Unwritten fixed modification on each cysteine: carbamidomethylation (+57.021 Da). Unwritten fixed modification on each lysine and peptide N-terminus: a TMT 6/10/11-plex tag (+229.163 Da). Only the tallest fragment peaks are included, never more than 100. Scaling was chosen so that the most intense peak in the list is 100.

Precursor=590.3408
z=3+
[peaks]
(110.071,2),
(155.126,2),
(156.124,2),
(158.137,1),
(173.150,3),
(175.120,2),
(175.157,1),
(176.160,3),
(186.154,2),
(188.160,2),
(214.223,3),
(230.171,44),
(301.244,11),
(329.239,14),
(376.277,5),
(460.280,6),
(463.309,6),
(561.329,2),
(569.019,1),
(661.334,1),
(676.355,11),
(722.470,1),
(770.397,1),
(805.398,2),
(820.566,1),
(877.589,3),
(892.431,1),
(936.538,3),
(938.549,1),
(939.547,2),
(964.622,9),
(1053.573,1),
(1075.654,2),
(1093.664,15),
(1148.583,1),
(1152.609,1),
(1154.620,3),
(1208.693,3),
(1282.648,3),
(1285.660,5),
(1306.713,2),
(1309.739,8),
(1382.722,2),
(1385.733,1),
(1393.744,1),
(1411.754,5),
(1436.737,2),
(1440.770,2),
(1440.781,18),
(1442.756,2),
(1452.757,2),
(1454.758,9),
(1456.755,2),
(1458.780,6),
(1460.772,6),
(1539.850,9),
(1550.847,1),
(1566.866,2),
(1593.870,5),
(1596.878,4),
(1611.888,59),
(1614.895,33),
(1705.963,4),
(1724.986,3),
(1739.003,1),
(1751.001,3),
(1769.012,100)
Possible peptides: {"VMTDESGKSK": "confident"}
Elemental formula: C67[13C]12H136N15[15N]3O24S
Theoretical neutral mass: 1768.0009 Da
Precursor mass error: -0.2 ppm
Share of listed intensity explained: 56%
Bond coverage: 9 of 9
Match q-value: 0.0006
Measured neutral mass: 1768.001 Da
Matched peaks:
  230.171 tag ion
  301.244 a1
  329.239 b1
  376.277 y1
  460.280 b2
  463.309 y2
  561.329 b3
  676.355 b4
  805.398 b5
  820.566 y3
  877.589 y4
  892.431 b6
  964.622 y5
  1075.654 y6-H2O
  1093.664 y6
  1208.693 y7
  1306.713 b8
  1309.739 y8
  1393.744 b9
  1440.781 y9
  1769.012 p

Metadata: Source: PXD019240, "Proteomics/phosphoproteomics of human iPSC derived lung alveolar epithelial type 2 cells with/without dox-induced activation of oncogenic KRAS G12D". Sample source (organism): Homo sapiens. Experimental condition: strain: iPSC line with NKX2-1 GFP and SFTPC tdTomato reporters; material: iPSC-derived alveolar epithelial type 2 cells; genotype: doxycycline-inducible KRAS G12D in AAVS1; extract: whole proteome; tmt mix: doxycycline vs vehicle. The proteins had been digested by trypsin. Data were collected on Q Exactive HF-X. Processing: isotope clusters collapsed and converted to charge 1; other peaks left as measured.